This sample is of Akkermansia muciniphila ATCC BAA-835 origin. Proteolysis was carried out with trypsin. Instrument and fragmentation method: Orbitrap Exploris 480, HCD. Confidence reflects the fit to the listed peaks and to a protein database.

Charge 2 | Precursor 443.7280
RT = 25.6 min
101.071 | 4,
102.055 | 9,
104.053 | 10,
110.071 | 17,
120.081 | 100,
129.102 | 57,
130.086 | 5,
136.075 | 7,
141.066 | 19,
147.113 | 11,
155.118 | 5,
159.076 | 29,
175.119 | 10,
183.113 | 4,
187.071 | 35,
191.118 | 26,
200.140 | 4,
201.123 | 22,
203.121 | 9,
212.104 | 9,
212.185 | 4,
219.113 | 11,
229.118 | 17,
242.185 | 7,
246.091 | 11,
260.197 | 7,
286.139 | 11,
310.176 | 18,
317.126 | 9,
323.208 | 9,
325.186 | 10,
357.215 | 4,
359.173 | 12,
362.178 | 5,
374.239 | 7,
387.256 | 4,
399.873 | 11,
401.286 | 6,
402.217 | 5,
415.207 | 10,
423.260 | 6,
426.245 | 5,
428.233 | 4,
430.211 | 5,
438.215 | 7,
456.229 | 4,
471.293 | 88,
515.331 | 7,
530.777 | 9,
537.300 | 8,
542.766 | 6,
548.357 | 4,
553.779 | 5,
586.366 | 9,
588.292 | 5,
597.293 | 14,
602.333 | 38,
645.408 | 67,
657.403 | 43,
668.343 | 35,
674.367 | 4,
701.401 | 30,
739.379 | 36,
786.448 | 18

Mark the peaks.
- y1+ +K, 147.113
- y2+ +Y, 310.176
- y3+ +I, 423.260
- y4+ +N, 537.300
- y5+ +M, 668.343
- y6+ +A, 739.379
- b2+ +FA, 219.113
- y1-H2O+, 129.102
- y1-NH3+, 130.086
- a2+, 191.118
- int(AMN), 317.126
- int(MNI), 359.173
- int(AMNI), 430.211
- Imm-M, 104.053
- Imm-F, 120.081
- Imm-Y, 136.075

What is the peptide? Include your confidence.
FAMNIYK
Certainty: 0.99
Next best: none in contention

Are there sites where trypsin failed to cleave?
Missed cleavages: none.